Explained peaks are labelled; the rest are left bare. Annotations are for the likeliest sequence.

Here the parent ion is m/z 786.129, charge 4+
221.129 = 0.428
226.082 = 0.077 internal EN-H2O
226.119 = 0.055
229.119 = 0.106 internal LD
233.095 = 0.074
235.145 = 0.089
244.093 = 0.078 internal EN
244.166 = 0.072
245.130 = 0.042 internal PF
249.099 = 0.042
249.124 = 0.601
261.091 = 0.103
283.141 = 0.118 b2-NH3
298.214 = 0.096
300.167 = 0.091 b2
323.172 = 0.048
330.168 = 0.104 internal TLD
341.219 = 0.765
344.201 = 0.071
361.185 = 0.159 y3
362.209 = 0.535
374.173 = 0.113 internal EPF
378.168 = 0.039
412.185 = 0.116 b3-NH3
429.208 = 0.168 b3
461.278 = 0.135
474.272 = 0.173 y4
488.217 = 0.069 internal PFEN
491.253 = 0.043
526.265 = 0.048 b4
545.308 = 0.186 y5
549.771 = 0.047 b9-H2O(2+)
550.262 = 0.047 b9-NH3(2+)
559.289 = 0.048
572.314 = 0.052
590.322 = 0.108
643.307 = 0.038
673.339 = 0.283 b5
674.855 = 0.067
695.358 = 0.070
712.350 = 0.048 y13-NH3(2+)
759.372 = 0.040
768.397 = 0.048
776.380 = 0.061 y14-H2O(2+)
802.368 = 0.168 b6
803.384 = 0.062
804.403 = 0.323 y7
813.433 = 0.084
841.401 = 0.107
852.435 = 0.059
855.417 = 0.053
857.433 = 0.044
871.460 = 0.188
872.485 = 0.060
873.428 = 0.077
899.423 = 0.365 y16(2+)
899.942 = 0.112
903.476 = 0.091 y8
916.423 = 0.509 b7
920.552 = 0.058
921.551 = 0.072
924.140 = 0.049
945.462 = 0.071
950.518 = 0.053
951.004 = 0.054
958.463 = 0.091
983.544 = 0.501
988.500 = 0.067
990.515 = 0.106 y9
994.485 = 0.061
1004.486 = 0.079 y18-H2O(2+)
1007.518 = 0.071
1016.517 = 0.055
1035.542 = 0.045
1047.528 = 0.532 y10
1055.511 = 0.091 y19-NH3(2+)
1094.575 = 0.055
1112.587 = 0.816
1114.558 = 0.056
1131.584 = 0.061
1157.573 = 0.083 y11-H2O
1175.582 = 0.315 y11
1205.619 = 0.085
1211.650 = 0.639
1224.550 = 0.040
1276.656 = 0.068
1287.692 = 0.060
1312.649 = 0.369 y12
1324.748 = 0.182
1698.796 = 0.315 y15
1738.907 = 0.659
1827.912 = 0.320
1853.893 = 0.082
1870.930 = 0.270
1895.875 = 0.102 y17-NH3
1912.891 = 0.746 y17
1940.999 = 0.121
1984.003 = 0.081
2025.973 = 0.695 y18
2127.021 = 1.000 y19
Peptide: K[Carbamyl]QEPFENVTLDVEEQHQGSVMQALGER (confidence 80%); alternatively [Carbamyl]-KQEPFENVTLDVEEQHQGSVMQALGER (confidence 10%)

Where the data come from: organism=Enterobacter cloacae. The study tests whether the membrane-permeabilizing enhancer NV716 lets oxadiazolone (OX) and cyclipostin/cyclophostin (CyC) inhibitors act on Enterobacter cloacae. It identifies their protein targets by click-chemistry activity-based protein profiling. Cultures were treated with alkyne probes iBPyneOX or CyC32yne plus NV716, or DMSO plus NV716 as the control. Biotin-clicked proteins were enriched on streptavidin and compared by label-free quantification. Sample conditions: strain: ATCC 23355; material: cell lysate; extract: streptavidin enrichment of click-labelled proteins. Enzymatic digestion was performed using trypsin. The instrument used was Q Exactive Plus. Where isotope peaks gave a fragment's charge, it was converted to its singly charged m/z.